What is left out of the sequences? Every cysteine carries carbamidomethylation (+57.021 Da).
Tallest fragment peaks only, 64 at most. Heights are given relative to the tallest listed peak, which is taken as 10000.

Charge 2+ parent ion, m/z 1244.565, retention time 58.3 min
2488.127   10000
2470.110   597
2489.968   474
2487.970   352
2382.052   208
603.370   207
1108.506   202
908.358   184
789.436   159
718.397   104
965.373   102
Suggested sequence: CIGQTTSCGPPPDVNDADTIELK [low]
Measured neutral mass: 2487.115 Da
Explained peaks:
603.370  y5
718.397  y6
789.436  y7
908.358  b8
965.373  b9
2488.127  parent

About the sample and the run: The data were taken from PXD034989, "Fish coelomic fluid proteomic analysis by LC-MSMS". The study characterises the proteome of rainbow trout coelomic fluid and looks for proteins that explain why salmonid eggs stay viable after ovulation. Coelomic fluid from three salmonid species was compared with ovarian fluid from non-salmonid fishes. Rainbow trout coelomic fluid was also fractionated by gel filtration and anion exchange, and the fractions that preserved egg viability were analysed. The protein sample was treated with trypsin for digestion. Acquired on timsTOF Pro.